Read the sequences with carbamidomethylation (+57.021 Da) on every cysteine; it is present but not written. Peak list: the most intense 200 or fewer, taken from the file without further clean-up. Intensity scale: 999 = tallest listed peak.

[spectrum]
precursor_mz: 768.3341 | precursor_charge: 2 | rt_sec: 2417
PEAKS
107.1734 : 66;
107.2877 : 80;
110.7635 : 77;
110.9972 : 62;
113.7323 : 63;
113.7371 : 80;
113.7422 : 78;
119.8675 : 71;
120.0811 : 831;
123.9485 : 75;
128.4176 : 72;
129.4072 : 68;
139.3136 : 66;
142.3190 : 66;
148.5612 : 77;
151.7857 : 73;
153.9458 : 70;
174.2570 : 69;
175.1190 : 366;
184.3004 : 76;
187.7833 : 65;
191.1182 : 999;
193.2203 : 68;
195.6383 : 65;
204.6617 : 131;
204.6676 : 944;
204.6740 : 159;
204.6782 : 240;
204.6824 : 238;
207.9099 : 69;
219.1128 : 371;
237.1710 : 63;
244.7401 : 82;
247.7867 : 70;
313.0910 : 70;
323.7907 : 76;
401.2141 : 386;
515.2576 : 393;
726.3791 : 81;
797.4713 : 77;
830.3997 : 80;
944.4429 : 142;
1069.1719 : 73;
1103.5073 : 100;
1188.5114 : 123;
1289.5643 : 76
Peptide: AFEDENSEVNPER (prob. 99%)
PTMs: none | Molecular formula: C63H94N18O27 | Mass error: +0.0 ppm | Intensity explained: 48% | Bond coverage: 7 of 12 | Stretches of unproven order: A1-F2, D4-E5, S7-V9, P11-E12
Fragment annotation:
| m/z | ion |
|---|---|
| 175.1190 | y1+ |
| 401.2141 | y3+ |
| 515.2576 | y4+ |
| 830.3997 | y7+ |
| 944.4429 | y8+ |
| 1188.5114 | y10+ |
| 219.1128 | b2+ |
| 191.1182 | a2+ |
| 120.0811 | Imm-F |

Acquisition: For digestion, trypsin was used. Data acquired on Q Exactive.